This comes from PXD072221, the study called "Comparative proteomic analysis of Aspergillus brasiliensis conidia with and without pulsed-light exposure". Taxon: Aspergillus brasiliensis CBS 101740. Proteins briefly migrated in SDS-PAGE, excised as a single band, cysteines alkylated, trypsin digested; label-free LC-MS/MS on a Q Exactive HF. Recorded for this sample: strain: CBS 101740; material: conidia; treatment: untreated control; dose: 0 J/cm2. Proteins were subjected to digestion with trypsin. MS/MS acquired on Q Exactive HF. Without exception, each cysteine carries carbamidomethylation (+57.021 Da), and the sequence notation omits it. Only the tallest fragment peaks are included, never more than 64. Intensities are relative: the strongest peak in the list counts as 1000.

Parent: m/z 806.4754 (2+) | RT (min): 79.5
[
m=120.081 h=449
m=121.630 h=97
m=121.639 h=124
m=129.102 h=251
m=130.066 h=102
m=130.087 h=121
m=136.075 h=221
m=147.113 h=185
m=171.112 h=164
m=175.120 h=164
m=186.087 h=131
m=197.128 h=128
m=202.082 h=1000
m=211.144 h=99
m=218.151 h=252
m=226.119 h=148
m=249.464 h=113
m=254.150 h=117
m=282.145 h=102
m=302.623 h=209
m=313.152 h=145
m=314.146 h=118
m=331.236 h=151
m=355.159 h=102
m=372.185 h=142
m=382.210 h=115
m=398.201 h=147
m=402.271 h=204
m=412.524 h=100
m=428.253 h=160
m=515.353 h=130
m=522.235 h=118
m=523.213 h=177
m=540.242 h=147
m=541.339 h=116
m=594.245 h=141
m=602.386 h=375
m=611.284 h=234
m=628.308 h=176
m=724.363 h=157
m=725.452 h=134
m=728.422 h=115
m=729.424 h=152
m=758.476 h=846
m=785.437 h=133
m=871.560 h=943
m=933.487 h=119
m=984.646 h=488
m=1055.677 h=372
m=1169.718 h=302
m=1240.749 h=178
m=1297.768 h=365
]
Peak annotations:
147.11	y1 +K
218.15	y2 +A
331.24	y3 +I
402.27	y4 +A
515.35	y5 +L
602.39	y6 +S
758.48	y8 +GV
871.56	y9 +L
984.65	y10 +I
1055.68	y11 +A
1169.72	y12 +N
1240.75	y13 +A
1297.77	y14 +G
202.08	b2 +SN
372.19	b4 +LG
628.31	b7 +ANA
129.10	y1-H2O
130.09	y1-NH3
355.16	b4-NH3
540.24	b6-NH3
611.28	b7-NH3
724.36	b8-NH3
171.11	internal LG
186.09	internal AN
314.15	internal GANA
Best hit: SNLGANAILGVSLAIAK (0.99)
Modifications: none; Calculated monoisotopic mass: 1610.9356 Da; Explained intensity: 66%; Backbone bonds with an ion: 14 of 16; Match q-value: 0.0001; Protein: Enolase (ASPBRDRAFT_129036, A0A1L9UGE4); Taxon: Aspergillus brasiliensis; Order taken from the database: S1-N2, G10-V11